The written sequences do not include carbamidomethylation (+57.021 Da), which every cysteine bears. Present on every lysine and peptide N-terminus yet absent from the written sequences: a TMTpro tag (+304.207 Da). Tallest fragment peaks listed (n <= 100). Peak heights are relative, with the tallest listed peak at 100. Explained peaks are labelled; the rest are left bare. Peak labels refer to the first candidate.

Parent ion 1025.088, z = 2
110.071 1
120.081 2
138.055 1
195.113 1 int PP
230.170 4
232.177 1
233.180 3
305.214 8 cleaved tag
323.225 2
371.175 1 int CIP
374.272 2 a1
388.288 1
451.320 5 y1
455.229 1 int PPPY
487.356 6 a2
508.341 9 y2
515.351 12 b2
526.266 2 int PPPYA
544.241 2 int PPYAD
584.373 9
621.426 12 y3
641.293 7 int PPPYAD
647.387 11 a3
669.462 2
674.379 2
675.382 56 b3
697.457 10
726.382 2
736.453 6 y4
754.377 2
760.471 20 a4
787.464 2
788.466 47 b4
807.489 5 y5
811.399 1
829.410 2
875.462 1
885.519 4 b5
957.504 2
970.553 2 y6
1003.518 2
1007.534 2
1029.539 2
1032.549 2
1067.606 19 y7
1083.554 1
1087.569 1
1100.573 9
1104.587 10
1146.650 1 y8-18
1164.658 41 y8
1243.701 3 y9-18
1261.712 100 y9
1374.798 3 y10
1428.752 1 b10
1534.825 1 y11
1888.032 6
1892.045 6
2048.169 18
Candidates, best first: {"PICIPPPYADLGK": "almost certain, 99%"}
Molecular formula: C83[13C]14H155N17[15N]4O24S | Theoretical neutral mass: 2048.1626 Da | Intensity explained: 78% | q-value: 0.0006 | Protein match: Non-selective voltage-gated ion channel VDAC2 (Vdac2, P81155) | Protein's organism: Rattus norvegicus | Residues the ladder does not order: P1-I2

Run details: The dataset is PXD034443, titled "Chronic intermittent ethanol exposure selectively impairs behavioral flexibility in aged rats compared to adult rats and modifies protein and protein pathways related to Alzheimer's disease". The specimen is from Rattus norvegicus. Sample conditions: material: hippocampus; time: aged (70 weeks old at start); tmt mix: ethanol gavage and water gavage rats; fraction: 13. The digestion used trypsin. Spectra from Q Exactive HF.